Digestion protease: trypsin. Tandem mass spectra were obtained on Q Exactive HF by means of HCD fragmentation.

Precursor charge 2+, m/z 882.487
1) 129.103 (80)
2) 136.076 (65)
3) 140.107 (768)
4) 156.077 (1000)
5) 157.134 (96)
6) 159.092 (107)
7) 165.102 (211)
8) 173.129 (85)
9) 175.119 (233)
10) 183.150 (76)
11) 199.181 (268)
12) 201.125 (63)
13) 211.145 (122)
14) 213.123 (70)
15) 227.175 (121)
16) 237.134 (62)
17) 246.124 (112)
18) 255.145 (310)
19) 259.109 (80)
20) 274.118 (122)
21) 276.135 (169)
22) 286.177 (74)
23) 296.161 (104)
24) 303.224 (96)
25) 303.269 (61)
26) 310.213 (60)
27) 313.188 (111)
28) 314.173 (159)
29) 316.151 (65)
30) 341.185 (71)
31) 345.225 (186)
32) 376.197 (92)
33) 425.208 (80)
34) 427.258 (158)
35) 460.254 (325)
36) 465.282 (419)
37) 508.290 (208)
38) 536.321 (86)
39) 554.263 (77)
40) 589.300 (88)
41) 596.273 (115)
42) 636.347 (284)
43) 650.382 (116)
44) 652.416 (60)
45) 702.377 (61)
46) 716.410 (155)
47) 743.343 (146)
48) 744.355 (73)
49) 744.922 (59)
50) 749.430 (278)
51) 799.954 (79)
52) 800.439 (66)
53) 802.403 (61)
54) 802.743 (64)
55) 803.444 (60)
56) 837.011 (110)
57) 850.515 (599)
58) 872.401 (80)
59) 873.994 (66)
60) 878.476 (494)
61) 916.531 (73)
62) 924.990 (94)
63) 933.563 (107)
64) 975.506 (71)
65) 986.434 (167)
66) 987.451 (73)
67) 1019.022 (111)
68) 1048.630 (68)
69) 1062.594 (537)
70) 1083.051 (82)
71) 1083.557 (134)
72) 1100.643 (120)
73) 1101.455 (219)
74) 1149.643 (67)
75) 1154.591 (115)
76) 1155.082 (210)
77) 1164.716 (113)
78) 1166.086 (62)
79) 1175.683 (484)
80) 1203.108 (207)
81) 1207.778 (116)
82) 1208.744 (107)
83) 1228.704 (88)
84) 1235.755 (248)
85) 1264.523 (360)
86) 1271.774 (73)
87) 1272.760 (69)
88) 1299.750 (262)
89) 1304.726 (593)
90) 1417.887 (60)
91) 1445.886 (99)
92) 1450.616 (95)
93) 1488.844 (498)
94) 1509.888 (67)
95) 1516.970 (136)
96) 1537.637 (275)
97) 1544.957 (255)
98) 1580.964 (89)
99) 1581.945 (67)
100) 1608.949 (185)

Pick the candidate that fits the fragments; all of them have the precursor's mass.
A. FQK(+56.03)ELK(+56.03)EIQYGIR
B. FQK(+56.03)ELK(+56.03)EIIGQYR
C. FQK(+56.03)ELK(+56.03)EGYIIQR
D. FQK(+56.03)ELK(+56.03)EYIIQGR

Option: A; peptide: FQK(+56.03)ELK(+56.03)EIQYGIR.

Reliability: 0.90
Assignments: {"175.119": "y(1)", "345.225": "y(3)", "508.290": "y(4)", "636.347": "y(5)", "749.430": "y(6)", "878.476": "y(7)", "1062.594": "y(8)", "1175.683": "y(9)", "1304.726": "y(10)", "1488.844": "y(11)", "744.922": "y(11) 2+", "276.135": "b(2)", "460.254": "b(3)", "589.300": "b(4)", "702.377": "b(5)", "799.954": "y(12)-H2O 2+", "800.439": "y(12)-NH3 2+", "259.109": "b(2)-NH3", "427.258": "int. K(+56.03)EL", "136.076": "Imm-Y"}